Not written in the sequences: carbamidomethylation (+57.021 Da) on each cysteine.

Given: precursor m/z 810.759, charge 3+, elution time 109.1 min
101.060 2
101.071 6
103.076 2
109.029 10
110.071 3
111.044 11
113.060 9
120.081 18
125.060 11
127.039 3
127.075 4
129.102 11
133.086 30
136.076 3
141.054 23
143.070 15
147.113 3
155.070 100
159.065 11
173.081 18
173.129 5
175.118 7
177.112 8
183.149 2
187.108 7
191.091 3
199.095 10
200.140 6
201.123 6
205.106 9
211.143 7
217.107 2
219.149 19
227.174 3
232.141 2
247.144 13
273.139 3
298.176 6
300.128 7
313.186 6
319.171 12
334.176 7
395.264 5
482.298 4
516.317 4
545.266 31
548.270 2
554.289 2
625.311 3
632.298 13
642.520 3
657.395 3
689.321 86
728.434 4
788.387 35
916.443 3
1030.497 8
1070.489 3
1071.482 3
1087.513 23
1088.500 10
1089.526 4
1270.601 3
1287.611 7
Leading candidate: FVSPLLASQSLSIGNQVGSPESGR (confidence 99%)
Formula: C105H172N30O36; Monoisotopic mass: 2429.2551 Da; Intensity explained: 51%; From protein: Acrosin-binding protein (ACRBP, Q8NEB7); Protein positions: 404-427; Organism: Homo sapiens; Order not shown by the fragments: F1-V2, P4-L6, S8-L11, S12-I13, P20-E21
Matched peaks:
101.060 2 ?
101.071 6 imm(Q)
103.076 2 ?
109.029 10 ?
110.071 3 ?
111.044 11 ?
113.060 9 ?
120.081 18 imm(F)
125.060 11 ?
127.039 3 ?
127.075 4 ?
129.102 11 ?
133.086 30 ?
136.076 3 ?
141.054 23 ?
143.070 15 ?
147.113 3 ?
155.070 100 ?
159.065 11 ?
173.081 18 ?
173.129 5 int SL-28
175.118 7 y_1
177.112 8 ?
183.149 2 int PL-28
187.108 7 int VS
191.091 3 ?
199.095 10 ?
200.140 6 ?
201.123 6 int SL
205.106 9 ?
211.143 7 int PL
217.107 2 ?
219.149 19 a_2
227.174 3 int LL
232.141 2 y_2
247.144 13 b_2
273.139 3 y_5^2
298.176 6 int SPL
300.128 7 int GNQ
313.186 6 ?
319.171 12 y_3
334.176 7 b_3
395.264 5 int PLLA
482.298 4 int PLLAS
516.317 4 ?
545.266 31 y_5
548.270 2 ?
554.289 2 ?
625.311 3 ?
632.298 13 y_6
642.520 3 ?
657.395 3 b_6
689.321 86 y_7
728.434 4 b_7
788.387 35 y_8
916.443 3 y_9
1030.497 8 y_10
1070.489 3 y_11-17
1071.482 3 ?
1087.513 23 y_11
1088.500 10 ?
1089.526 4 ?
1270.601 3 y_13-17
1287.611 7 y_13

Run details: Sample from Homo sapiens. Part of the Human Proteome Project chromosome-centric effort to find missing proteins in ejaculated human spermatozoa. Sperm proteins were fractionated and analysed by shotgun LC-MS/MS, with candidate missing proteins validated by targeted LC-SRM and antibody-based methods. Recorded for this sample: material: ejaculated spermatozoa. For these spectra the fragmentation method was HCD.